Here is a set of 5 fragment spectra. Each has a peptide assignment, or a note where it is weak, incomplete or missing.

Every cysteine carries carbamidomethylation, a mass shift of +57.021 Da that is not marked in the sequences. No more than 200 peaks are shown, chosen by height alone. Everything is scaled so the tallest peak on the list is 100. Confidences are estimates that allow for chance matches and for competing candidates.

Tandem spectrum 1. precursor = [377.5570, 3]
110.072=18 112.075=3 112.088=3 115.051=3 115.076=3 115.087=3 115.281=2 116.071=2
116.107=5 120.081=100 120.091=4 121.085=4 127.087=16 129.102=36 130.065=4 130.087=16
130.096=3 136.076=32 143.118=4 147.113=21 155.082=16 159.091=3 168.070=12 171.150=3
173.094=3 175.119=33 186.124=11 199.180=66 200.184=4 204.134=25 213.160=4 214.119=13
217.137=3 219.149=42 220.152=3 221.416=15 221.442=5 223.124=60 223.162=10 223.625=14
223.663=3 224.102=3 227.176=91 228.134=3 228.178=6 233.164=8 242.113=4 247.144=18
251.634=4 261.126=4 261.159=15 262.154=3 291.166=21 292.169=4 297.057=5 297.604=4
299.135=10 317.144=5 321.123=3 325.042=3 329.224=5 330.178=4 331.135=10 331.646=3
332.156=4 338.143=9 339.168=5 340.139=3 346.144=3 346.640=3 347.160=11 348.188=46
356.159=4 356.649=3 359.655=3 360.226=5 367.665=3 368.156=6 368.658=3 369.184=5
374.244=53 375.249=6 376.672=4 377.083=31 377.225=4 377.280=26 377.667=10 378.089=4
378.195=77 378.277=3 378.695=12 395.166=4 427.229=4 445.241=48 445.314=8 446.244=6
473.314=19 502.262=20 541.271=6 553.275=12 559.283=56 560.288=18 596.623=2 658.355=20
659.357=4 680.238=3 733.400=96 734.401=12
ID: IIFVVGGPGSGK
Confidence: 99%
Theoretical neutral mass: 1129.6495 Da
Matched intensity: 61%
Bonds covered: 10 of 11
Measured neutral mass: 1129.649 Da
Annotated peaks:
y1: 147.113
y2: 204.134
y3: 291.166
y4: 348.188
y5: 445.241
y5²⁺: 223.124
y6: 502.262
y6²⁺: 251.634
y7: 559.283
y8: 658.355
b2: 227.176
b3: 374.244
b4: 473.314
y1-H2O: 129.102
y1-NH3: 130.087
y2-H2O: 186.124
y4-H2O: 330.178
y5-H2O: 427.229
y5-H2O²⁺: 214.119
y7-H2O: 541.271
a2: 199.180
int(GG): 115.051
int(GP-CO): 127.087
int(GP): 155.082
int(FV-CO): 219.149
int(PGS-H2O): 224.102
int(IF-CO): 233.164
int(PGS): 242.113
int(FV): 247.144
int(IF): 261.159
int(GPGS): 299.135
int(IFV): 360.226
immonium F: 120.081
immonium F iso1: 121.085
a2 iso1: 200.184
int(FV-CO) iso1: 220.152
y5²⁺ iso1: 223.625
b2 iso1: 228.178
y3 iso1: 292.169
b3 iso1: 375.249
y5 iso1: 446.244
y7 iso1: 560.288
y8 iso1: 659.357

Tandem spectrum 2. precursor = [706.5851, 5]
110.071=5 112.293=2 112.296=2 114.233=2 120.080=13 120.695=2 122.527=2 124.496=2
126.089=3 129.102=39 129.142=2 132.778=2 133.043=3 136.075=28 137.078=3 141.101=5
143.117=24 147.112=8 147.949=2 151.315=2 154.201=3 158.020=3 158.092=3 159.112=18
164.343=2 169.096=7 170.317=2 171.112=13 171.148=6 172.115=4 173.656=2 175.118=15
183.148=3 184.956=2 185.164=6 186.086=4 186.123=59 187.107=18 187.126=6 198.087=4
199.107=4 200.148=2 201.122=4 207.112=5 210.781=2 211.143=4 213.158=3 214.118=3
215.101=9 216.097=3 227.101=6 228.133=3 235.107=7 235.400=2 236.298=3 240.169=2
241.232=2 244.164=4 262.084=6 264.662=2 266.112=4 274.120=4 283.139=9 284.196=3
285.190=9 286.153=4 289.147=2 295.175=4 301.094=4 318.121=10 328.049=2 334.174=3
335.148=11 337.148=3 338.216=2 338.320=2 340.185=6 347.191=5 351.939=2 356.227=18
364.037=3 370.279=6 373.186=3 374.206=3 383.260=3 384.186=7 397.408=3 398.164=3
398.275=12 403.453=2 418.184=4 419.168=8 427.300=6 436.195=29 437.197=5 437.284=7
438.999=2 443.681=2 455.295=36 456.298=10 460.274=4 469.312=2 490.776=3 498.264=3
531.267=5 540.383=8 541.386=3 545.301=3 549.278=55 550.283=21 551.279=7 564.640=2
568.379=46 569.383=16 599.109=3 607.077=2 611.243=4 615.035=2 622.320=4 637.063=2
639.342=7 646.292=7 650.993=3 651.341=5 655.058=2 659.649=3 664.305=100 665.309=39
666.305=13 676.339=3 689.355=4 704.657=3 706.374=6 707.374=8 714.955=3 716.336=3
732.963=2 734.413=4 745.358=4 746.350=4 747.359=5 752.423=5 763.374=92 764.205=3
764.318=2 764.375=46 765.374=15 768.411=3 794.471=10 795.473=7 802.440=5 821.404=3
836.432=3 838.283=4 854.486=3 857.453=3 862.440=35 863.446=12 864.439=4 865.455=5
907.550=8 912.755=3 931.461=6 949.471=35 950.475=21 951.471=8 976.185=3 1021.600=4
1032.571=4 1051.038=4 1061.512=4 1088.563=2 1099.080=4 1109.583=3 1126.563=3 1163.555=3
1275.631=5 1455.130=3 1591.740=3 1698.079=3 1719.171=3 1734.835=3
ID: AVGKVIPELNGKLTGM[Oxidation]AFRVPTANVSVVDLTCR
Confidence: 99%
Theoretical neutral mass: 3527.8956 Da
Matched intensity: 70%
Bonds covered: 16 of 32
Measured neutral mass: 3527.889 Da
Annotated peaks:
y1: 175.118
y2: 335.148
y3: 436.195
y4: 549.278
y5: 664.305
y6: 763.374
y7: 862.440
y8: 949.471
b2: 171.112
b3: 228.133
b4: 356.227
b5: 455.295
b6: 568.379
b8: 794.471
b9: 907.550
b10: 1021.600
y1-NH3: 158.092
y2-NH3: 318.121
y3-H2O: 418.184
y3-NH3: 419.168
y4-H2O: 531.267
y5-H2O: 646.292
y6-H2O: 745.358
y6-NH3: 746.350
y6-H2O²⁺: 373.186
y8-H2O: 931.461
b4-H2O: 338.216
b5-H2O: 437.284
a2: 143.117
a5: 427.300
a6: 540.383
int(VS-CO): 159.112
int(VS-H2O): 169.096
int(IP-CO): 183.148
int(VI-CO): 185.164
int(AN): 186.086
int(GK): 186.123
int(VS): 187.107
int(PT): 199.107
int(IP): 211.143
int(VI): 213.158
int(NV): 214.118
int(VD): 215.101
int(PE): 227.101
int(TC): 262.084
int(VGK): 285.190
int(IPE): 340.185
int(PTAN): 384.186
int(GKVI): 398.275
int(PELNGK): 639.342
immonium F: 120.080
immonium C(cam): 133.043
b2 iso1: 172.115
int(GK) iso1: 187.126
y3 iso1: 437.197
b5 iso1: 456.298
a6 iso1: 541.386
y4 iso1: 550.283
b6 iso1: 569.383
y5 iso1: 665.309
y6 iso1: 764.375
y6 iso2: 765.374
b8 iso1: 795.473
y7 iso1: 863.446
y8 iso1: 950.475
y8 iso2: 951.471

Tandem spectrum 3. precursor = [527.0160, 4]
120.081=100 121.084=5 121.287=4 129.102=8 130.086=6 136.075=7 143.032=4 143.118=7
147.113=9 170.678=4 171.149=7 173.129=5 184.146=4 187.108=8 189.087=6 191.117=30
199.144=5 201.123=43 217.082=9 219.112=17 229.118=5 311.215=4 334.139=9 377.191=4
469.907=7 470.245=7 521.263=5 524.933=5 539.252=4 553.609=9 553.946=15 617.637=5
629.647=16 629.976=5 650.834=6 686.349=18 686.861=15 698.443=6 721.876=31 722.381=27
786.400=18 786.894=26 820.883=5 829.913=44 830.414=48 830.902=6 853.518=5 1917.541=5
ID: FADLSEAANRN[Deamidated]NDALRQAK
Confidence: 25%
Also possible: FADLSEAAN[Deamidated]RNNDALRQAK (prob. 25%); FADLSEAANRNN[Deamidated]DALRQAK (prob. 20%); FADLSEAANRNNDALRQ[Deamidated]AK (prob. 15%)
The fragments leave the site open.
Measured neutral mass: 2104.035 Da
Annotated peaks (first sequence):
y1: 147.113
y11²⁺: 650.834
y13²⁺: 721.876
y14²⁺: 786.400
y15²⁺: 829.913
y15³⁺: 553.609
y17³⁺: 629.647
b2: 219.112
b3: 334.139
y1-H2O: 129.102
y1-NH3: 130.086
y2-NH3: 201.123
a2: 191.117
int(SE-CO): 189.087
int(SE): 217.082
int(DL): 229.118
immonium F: 120.081
immonium F iso1: 121.084
y15³⁺ iso1: 553.946
y17³⁺ iso1: 629.976
y13²⁺ iso1: 722.381
y15²⁺ iso1: 830.414

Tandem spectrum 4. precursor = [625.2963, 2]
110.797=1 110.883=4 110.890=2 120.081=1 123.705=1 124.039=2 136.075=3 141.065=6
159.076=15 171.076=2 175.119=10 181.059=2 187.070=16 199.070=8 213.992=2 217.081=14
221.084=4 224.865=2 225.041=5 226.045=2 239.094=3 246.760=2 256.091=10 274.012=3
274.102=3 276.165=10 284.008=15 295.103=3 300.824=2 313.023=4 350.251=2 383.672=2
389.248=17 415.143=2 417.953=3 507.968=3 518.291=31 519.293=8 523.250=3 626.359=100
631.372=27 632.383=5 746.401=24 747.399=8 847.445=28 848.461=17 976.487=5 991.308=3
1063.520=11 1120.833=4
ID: GESQ[Deamidated]TDIEITR
Confidence: 99%
Theoretical neutral mass: 1248.5834 Da
Matched intensity: 53%
Bonds covered: 9 of 10
Measured neutral mass: 1248.578 Da
Annotated peaks:
y1: 175.119
y2: 276.165
y3: 389.248
y4: 518.291
y5: 631.372
y6: 746.401
y7: 847.445
y8: 976.487
y9: 1063.520
b2: 187.070
b3: 274.102
b3-H2O: 256.091
a2: 159.076
int(ES-H2O): 199.070
int(ES): 217.081
y4 iso1: 519.293
y6 iso1: 747.399

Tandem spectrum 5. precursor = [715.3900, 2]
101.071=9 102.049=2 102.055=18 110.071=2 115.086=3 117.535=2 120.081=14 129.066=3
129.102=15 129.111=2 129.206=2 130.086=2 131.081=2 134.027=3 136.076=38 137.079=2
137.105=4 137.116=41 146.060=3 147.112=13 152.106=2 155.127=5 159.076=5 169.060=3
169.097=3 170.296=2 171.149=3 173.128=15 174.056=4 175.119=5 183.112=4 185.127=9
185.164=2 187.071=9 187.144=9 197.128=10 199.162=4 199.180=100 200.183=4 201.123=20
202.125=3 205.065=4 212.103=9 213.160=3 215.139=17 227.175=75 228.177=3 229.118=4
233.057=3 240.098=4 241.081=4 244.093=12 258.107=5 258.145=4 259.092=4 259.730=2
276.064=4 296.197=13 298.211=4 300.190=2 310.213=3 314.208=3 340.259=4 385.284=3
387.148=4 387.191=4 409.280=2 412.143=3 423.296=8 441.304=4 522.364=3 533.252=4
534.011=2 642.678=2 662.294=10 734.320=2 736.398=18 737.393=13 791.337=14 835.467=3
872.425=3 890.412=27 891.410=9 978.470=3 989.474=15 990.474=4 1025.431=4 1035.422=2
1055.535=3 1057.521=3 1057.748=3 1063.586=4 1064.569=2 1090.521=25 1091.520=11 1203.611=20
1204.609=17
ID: IIITVVEEQEQ[Deamidated]K
Confidence: 80%
Also possible: IIITVVEEQ[Deamidated]EQK (prob. 20%)
The fragments leave the site open.
Measured neutral mass: 1428.765 Da
Annotated peaks (first sequence):
y1: 147.112
y4: 533.252
y5: 662.294
y6: 791.337
y7: 890.412
y8: 989.474
y9: 1090.521
y10: 1203.611
b2: 227.175
b3: 340.259
b4: 441.304
y1-H2O: 129.102
y1-NH3: 130.086
y2-H2O: 258.145
y3-H2O: 387.191
b4-H2O: 423.296
b5-H2O: 522.364
a2: 199.180
int(TV-CO): 173.128
int(TV-H2O): 183.112
int(IT-CO): 187.144
int(IT-H2O): 197.128
int(TV): 201.123
int(IT): 215.139
int(VE): 229.118
int(EQ-H2O): 240.098
int(EE-H2O): 241.081
int(EQ): 258.107
int(EE): 259.092
int(ITV-H2O): 296.197
int(TVV): 300.190
int(ITV): 314.208
int(EEQ): 387.148
immonium Q: 101.071
immonium E: 102.055
a2 iso1: 200.183
int(TV) iso1: 202.125
b2 iso1: 228.177
y7 iso1: 891.410
y8 iso1: 990.474
y9 iso1: 1091.520
y10 iso1: 1204.609

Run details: The analysed material came from Homo sapiens. Digested with trypsin. Fragmentation type: HCD.